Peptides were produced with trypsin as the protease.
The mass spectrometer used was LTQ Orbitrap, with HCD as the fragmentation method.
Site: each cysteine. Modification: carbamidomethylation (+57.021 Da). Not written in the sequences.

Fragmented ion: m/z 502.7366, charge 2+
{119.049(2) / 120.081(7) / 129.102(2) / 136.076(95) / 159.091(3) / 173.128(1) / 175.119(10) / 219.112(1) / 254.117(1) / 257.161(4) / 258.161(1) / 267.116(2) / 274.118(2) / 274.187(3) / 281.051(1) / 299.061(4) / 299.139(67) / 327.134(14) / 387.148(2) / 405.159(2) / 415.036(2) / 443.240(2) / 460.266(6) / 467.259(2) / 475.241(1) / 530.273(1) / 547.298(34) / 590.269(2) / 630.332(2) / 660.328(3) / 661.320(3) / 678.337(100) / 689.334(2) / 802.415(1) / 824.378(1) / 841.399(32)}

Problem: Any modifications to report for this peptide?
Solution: No, there is none to report.

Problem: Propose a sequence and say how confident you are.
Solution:
  YYMSWVR | 99%

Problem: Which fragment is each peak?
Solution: Imm-Y at 136.076 | Imm-W at 159.091 | y1 at 175.119 | y2-NH3 at 257.161 | internal SW at 274.118 | y2 at 274.187 | a2 at 299.139 | b2 at 327.134 | internal MSW-H2O at 387.148 | internal MSW at 405.159 | y3-NH3 at 443.240 | y3 at 460.266 | y4-NH3 at 530.273 | y4 at 547.298 | y5-H2O at 660.328 | y5 at 678.337 | y6-NH3 at 824.378 | y6 at 841.399

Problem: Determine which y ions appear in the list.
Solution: y1, y2, y3, y4, y5 and y6.